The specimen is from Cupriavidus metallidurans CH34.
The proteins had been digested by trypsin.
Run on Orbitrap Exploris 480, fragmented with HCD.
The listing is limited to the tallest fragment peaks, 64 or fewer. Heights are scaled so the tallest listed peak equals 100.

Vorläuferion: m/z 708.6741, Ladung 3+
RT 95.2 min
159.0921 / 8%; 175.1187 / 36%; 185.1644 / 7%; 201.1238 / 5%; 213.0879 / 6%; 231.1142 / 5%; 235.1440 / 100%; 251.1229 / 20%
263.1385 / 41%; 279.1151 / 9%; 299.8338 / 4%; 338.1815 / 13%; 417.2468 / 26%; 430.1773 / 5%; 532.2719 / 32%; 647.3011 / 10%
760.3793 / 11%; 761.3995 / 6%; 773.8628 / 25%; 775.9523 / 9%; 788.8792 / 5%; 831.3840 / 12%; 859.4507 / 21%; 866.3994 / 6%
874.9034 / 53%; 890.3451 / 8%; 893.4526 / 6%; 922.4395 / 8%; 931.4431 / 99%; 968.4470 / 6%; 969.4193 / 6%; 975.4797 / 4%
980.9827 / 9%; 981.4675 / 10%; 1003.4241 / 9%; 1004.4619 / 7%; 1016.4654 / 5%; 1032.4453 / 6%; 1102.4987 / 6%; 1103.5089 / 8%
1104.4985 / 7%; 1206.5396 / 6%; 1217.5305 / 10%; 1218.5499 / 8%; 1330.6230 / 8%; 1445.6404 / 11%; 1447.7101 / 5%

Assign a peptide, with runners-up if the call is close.
- YVISDATRDEDVLDDLER	99%

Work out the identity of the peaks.
175.12 (y1 +R) | 417.25 (y3 +LE) | 532.27 (y4 +D) | 647.30 (y5 +D) | 760.38 (y6 +L) | 859.45 (y7 +V) | 1103.51 (y9 +ED) | 1218.55 (y10 +D) | 773.86 (y13^2 +ATR) | 831.38 (y14^2 +D) | 874.90 (y15^2 +S) | 931.44 (y16^2 +I) | 980.98 (y17^2 +V) | 263.14 (b2 +YV) | 866.40 (y15-17^2) | 922.44 (y16-18^2) | 1004.46 (b9-17) | 235.14 (a2) | 201.12 (int IS)

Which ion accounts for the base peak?
The ion at m/z 235.1440 is a2, corresponding to the first 2 residues (YV), charge 1+, minus CO.

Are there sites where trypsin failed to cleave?
The number of missed sites is 1: after R8.

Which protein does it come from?
DUF1415 domain-containing protein (Rmet_0870, Q1LQ20), residues 52 to 69.

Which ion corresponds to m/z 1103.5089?
The ion y9 accounts for m/z 1103.5089: the last 9 residues (EDVLDDLER), charge 1+.